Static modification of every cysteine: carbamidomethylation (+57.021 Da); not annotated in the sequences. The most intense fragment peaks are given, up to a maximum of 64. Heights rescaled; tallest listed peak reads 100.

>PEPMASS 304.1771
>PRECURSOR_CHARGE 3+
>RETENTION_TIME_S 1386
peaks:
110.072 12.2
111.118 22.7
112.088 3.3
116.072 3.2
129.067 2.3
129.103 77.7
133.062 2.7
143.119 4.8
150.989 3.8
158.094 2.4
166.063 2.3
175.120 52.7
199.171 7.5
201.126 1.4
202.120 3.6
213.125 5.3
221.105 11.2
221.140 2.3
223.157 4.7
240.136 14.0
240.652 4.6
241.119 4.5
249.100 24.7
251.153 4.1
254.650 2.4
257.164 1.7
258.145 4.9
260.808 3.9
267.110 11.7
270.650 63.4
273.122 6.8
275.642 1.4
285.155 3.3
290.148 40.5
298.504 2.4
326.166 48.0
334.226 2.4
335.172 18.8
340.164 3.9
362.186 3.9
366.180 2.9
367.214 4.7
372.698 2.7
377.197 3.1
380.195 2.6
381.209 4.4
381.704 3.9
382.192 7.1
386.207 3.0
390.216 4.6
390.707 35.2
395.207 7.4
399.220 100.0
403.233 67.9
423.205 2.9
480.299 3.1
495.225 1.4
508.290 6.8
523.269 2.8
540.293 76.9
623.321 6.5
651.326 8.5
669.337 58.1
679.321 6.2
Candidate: LKEHIDR
Estimated confidence: 70%
Competing matches: LKEHLDR 30%
The sequence fits with Ile and with Leu.
Peak identities, taking the likeliest candidate: {"175.120": "y1", "290.148": "y2", "403.233": "y3", "202.120": "y3 2+", "540.293": "y4", "270.650": "y4 2+", "669.337": "y5", "335.172": "y5 2+", "399.220": "y6 2+", "508.290": "b4", "254.650": "b4 2+", "158.094": "y1-NH3", "273.122": "y2-NH3", "386.207": "y3-NH3", "523.269": "y4-NH3", "651.326": "y5-H2O", "326.166": "y5-H2O 2+", "390.216": "y6-H2O 2+", "390.707": "y6-NH3 2+", "480.299": "a4", "298.504": "prec-NH3 3+", "223.157": "int HI-CO", "240.136": "int KE-H2O", "249.100": "int EH-H2O", "251.153": "int HI", "258.145": "int KE", "267.110": "int EH", "362.186": "int EHI-H2O", "366.180": "int HID", "377.197": "int KEH-H2O", "380.195": "int EHI", "395.207": "int KEH", "495.225": "int EHID", "110.072": "imm(H)", "112.088": "imm(R-NH3)"}

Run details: The sample material stems from Homo sapiens. Proteins were proteolysed with trypsin. The spectra were recorded with HCD fragmentation.